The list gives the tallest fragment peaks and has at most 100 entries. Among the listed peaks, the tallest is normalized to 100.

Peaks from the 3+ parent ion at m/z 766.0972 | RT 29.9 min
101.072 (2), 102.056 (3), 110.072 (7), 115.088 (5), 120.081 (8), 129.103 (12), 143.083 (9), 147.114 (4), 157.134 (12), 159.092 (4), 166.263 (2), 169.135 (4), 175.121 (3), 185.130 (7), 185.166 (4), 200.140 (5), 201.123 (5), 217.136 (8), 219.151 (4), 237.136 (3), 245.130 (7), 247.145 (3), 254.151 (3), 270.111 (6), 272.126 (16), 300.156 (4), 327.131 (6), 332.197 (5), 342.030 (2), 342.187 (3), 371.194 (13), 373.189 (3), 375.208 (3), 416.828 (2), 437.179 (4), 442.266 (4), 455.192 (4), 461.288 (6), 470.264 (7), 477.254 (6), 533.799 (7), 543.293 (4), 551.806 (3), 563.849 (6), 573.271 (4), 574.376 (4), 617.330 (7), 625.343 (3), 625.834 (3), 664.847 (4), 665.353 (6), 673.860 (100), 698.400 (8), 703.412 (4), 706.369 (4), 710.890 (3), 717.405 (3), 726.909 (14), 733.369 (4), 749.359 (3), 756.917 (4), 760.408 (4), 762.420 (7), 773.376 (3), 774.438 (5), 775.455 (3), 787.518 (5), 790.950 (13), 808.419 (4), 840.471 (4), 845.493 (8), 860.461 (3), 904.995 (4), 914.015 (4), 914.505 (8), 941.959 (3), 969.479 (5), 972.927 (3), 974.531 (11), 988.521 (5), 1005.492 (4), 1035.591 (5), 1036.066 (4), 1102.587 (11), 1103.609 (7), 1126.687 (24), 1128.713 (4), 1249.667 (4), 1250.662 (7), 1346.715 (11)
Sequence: AAEVVFVGAGPGDPELITLKGQK
Probability: 99%
Modifications: none
Elemental formula: C104H170N26O32
Share of listed intensity explained: 36%
Bond coverage: 13 of 22
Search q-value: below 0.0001
Protein match: Cobalt-precorrin-4 C(11)-methyltransferase (DEACI_2575, A0A8S0WPG7)
Organism: Acididesulfobacillus acetoxydans
Annotated peaks: 101.072 [imm(Q)]; 102.056 [imm(E)]; 115.088 [a2]; 120.081 [imm(F)]; 129.103 [y1-18]; 143.083 [b2]; 147.114 [y1]; 270.111 [int(PGD)]; 272.126 [b3]; 300.156 [int(AEV)]; 327.131 [int(GPGD)]; 332.197 [y3]; 371.194 [b4]; 375.208 [int(FVGA)]; 442.266 [a5]; 470.264 [b5]; 563.849 [y10^2]; 617.330 [b6]; 698.400 [y13^2]; 726.909 [y14^2]; 760.408 [p-17^3]; 762.420 [y15^2]; 787.518 [y7]; 790.950 [y16^2]; 840.471 [y17^2]; 904.995 [y18-18^2]; 914.015 [y18^2]; 974.531 [b20-17^2]; 1126.687 [y10]

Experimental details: Organism: Acididesulfobacillus acetoxydans. Conditions of this sample: strain: DSM 29876; material: cells; medium: anoxic basal medium with glycerol and yeast extract; time: mid-exponential phase; treatment: nitrate as electron acceptor (20 mM nitrate). The protease here was trypsin. Instrument: Orbitrap Exploris 480 (fragmentation by HCD).